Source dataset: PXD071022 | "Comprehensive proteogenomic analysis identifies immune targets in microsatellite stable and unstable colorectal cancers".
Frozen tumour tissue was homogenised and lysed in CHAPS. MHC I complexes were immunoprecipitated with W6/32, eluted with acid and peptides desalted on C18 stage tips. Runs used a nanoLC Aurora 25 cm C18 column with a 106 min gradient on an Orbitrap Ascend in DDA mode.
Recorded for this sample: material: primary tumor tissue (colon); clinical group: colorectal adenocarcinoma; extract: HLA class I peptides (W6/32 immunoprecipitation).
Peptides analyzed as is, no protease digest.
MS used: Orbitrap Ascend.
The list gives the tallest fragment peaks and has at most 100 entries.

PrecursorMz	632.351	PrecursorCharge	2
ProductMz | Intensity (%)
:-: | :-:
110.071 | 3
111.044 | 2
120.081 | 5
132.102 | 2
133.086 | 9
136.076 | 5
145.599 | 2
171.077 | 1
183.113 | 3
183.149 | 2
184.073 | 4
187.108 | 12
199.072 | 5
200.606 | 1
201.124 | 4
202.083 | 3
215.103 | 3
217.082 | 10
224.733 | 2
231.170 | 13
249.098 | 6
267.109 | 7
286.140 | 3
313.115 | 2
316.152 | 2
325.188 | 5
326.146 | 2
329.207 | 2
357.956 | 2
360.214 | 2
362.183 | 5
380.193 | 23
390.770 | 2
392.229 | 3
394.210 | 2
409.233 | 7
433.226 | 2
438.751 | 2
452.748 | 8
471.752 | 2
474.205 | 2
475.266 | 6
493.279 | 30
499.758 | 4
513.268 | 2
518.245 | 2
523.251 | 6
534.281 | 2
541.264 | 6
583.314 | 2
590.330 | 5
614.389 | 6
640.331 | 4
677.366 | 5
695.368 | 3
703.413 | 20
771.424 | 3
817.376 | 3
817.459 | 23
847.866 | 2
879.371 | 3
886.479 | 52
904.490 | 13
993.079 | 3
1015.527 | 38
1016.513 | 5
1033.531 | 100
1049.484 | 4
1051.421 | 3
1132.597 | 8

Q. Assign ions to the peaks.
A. [(132.102, "y1 +L"), (231.170, "y2 +V"), (360.214, "y3 +E"), (771.424, "y7"), (267.109, "b2 +EH"), (380.193, "b3 +I"), (493.279, "b4 +L"), (590.330, "b5 +P"), (703.413, "b6 +I"), (817.459, "b7 +N"), (409.233, "b7^2"), (904.490, "b8 +S"), (452.748, "b8^2"), (1033.531, "b9 +E"), (1132.597, "b10 +V"), (249.098, "b2-18"), (362.183, "b3-18"), (475.266, "b4-18"), (886.479, "b8-18"), (1015.527, "b9-18"), (1016.513, "b9-17"), (184.073, "internal NS-18"), (199.072, "internal SE-18"), (202.083, "internal NS"), (217.082, "internal SE"), (316.152, "internal SEV"), (325.188, "internal PIN"), (541.264, "internal PINSE"), (640.331, "internal PINSEV"), (110.071, "imm. H")]

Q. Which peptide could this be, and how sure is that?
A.
1. EHILPINSEVL 0.99

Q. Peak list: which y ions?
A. y1, y2, y3 and y7.